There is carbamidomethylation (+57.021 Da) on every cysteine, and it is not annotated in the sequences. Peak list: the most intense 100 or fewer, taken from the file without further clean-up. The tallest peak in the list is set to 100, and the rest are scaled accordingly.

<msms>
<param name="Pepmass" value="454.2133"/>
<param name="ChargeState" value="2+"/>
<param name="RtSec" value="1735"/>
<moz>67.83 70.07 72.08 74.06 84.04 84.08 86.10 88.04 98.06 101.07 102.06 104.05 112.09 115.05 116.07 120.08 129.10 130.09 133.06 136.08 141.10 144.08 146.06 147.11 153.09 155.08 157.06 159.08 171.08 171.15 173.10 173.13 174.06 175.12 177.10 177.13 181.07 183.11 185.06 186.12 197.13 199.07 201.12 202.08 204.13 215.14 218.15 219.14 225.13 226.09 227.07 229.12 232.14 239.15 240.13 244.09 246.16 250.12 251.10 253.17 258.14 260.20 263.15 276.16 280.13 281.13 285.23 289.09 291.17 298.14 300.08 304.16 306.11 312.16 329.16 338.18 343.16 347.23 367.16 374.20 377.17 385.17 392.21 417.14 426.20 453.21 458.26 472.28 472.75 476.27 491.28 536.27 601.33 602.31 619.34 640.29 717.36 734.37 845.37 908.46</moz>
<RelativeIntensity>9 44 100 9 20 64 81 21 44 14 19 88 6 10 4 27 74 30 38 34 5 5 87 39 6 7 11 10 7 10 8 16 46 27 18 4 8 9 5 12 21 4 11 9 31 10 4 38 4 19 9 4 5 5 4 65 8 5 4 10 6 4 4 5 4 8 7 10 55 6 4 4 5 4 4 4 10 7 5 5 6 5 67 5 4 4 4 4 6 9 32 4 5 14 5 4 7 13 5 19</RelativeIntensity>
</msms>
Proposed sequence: [Acetyl]-MDQVTSGK - 0.99
Modifications: acetylation on the N-terminus
Formula: C36H62N10O15S
Precursor error: +0.4 ppm
Protein: Acylamino-acid-releasing enzyme (LOC112278092, A0A7I3Z8L5)
Location: 73-80
Order not shown by the fragments: none
Explained peaks:
72.08	V immonium
104.05	M immonium
146.06	a1
129.10	y1-H2O
392.21	y4
84.08	K-NH3 immonium
291.17	y3
174.06	b1
147.11	y1
491.28	y5
204.13	y2
130.09	y1-NH3
88.04	D immonium
84.04	Q-NH3 immonium
101.07	Q immonium
602.31	y6-NH3
734.37	y7
186.12	y2-H2O
289.09	b2
343.16	int. DQV
74.06	T immonium
619.34	y6
601.33	y6-H2O
374.20	y4-H2O
417.14	b3

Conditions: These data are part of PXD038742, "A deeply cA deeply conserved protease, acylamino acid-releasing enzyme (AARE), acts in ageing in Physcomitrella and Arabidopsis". The study examines the role of acylamino acid-releasing enzymes (AARE), proteases acting on oxidized proteins, in plant ageing in the moss Physcomitrella and in Arabidopsis. Proteomics here covers immunoprecipitations of Citrine-tagged PpAARE isoforms from Physcomitrella protonema to identify the tagged protein and its interaction partners, including other AARE isoforms. Conditions of this sample: organism: Physcomitrella patens. Peptides were generated by digestion with trypsin. Instrument = Q Exactive.